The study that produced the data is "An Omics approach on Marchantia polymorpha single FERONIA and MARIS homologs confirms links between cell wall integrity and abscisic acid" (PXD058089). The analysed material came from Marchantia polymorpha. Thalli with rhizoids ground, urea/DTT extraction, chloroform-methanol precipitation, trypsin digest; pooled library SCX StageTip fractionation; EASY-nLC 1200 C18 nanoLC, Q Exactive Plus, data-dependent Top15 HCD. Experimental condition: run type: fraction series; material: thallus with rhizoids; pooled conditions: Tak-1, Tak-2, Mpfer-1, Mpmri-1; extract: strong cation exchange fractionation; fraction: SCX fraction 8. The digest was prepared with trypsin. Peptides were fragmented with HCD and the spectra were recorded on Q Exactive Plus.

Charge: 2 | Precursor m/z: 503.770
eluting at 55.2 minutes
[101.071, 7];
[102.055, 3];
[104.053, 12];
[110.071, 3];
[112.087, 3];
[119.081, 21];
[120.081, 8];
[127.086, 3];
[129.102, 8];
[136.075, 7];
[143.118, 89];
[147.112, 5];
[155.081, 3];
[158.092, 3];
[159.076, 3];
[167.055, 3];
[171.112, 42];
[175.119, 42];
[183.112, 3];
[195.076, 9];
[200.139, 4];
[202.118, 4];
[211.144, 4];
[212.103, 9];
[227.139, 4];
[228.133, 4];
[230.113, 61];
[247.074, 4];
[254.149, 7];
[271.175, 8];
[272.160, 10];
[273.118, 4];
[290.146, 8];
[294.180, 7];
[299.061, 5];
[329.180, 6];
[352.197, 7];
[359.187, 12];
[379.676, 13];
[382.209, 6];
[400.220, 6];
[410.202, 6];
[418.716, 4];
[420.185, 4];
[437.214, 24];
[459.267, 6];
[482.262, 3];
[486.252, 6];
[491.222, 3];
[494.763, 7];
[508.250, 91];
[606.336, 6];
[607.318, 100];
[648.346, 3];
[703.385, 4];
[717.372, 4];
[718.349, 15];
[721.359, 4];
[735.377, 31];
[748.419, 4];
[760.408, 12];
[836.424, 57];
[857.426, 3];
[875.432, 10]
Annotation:
175.119  y1
290.146  y2
437.214  y3
508.250  y4
607.318  y5
735.377  y6
836.424  y7
418.716  y7^2
171.112  b2
272.160  b3
400.220  b4
158.092  y1-NH3
273.118  y2-NH3
420.185  y3-NH3
491.222  y4-NH3
717.372  y6-H2O
718.349  y6-NH3
359.187  y6-H2O^2
410.202  y7-NH3^2
254.149  b3-H2O
382.209  b4-H2O
482.262  b5-NH3
143.118  a2
494.763  precursor-H2O^2
200.139  internal QV-CO
202.118  internal TQ-CO
212.103  internal TQ-H2O
228.133  internal QV
230.113  internal TQ
329.180  internal TQV
101.071  immonium Q
112.087  immonium R-NH3
120.081  immonium F
Candidates:
* GITQVAFDR 99%
PTMs: none
Formula: C44H71N13O14
Calculated mass: 1005.5243 Da
Explained intensity: 78%
Cleavages seen: 7 of 8
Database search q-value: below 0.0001